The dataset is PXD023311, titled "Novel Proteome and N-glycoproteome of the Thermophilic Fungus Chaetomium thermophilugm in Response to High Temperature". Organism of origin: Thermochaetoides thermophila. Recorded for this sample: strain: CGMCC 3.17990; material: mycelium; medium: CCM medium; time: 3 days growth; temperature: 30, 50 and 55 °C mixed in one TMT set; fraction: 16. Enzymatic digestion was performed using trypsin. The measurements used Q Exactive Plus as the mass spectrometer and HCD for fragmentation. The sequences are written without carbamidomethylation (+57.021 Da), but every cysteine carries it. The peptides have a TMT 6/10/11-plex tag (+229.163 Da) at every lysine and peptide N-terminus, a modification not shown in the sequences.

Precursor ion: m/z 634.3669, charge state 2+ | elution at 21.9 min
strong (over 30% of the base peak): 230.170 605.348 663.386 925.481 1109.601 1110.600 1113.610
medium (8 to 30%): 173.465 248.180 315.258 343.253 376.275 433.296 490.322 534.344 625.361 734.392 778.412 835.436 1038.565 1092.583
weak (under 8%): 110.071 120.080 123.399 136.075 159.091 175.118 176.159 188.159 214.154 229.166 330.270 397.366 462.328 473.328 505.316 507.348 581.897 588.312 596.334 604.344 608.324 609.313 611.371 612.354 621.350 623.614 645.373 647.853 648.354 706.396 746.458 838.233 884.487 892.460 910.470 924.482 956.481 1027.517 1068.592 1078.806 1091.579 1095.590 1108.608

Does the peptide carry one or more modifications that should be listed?
None to report.

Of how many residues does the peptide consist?
A total of 7 residues.

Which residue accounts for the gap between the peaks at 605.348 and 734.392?
Taking the difference yields 129.044, in agreement with glutamate (E), residue mass 129.043.

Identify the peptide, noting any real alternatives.
LFDETGK - very strong, 99%

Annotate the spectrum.
y1 +K: 376.28
y2 +G: 433.30
y3 +T: 534.34
y4 +E: 663.39
y5 +D: 778.41
y6 +F: 925.48
b1 +L: 343.25
b2 +F: 490.32
b3 +D: 605.35
b4 +E: 734.39
b5 +T: 835.44
b6 +G: 892.46
y4-H2O: 645.37
a1: 315.26
a2: 462.33
a4: 706.40
precursor-H2O^2+: 625.36
imm(F): 120.08
intact tag: 230.17

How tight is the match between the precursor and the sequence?
With a calculated m/z of 634.3686, the error comes to -2.6 ppm.